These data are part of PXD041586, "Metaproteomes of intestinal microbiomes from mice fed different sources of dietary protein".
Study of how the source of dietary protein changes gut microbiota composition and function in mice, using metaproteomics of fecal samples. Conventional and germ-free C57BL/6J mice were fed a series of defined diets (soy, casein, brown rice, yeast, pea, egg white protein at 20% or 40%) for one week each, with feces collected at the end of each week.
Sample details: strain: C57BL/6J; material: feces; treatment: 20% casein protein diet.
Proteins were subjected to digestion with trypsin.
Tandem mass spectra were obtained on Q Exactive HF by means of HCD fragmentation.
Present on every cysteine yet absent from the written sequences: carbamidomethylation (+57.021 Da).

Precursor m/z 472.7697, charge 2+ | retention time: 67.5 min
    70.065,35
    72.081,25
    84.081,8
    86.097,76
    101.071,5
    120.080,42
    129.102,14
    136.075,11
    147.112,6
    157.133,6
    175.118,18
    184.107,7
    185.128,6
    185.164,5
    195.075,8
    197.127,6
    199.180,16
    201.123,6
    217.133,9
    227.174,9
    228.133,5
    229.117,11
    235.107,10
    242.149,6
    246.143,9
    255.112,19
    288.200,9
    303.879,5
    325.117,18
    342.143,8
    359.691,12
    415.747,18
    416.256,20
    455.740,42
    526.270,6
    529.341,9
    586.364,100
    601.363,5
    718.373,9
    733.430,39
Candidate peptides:
- NPFGIQIR (0.99)
Molecular formula: C43H69N13O11; Monoisotopic mass: 943.5240 Da; Error: +0.9 ppm; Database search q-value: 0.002; Precursor neutral mass: 943.525 Da
Fragment ions:
    70.065,35 P immonium
    72.081,25 ?
    84.081,8 ?
    86.097,76 L/I immonium
    101.071,5 Q immonium
    120.080,42 F immonium
    129.102,14 ?
    136.075,11 ?
    147.112,6 ?
    157.133,6 ?
    175.118,18 y1
    184.107,7 a2
    185.128,6 ?
    185.164,5 ?
    195.075,8 b2-NH3
    197.127,6 ?
    199.180,16 ?
    201.123,6 ?
    217.133,9 ?
    227.174,9 ?
    228.133,5 ?
    229.117,11 ?
    235.107,10 ?
    242.149,6 IQ internal
    246.143,9 ?
    255.112,19 ?
    288.200,9 y2
    303.879,5 ?
    325.117,18 ?
    342.143,8 b3-NH3
    359.691,12 ?
    415.747,18 y7^2
    416.256,20 y3
    455.740,42 ?
    526.270,6 ?
    529.341,9 y4
    586.364,100 y5
    601.363,5 ?
    718.373,9 ?
    733.430,39 y6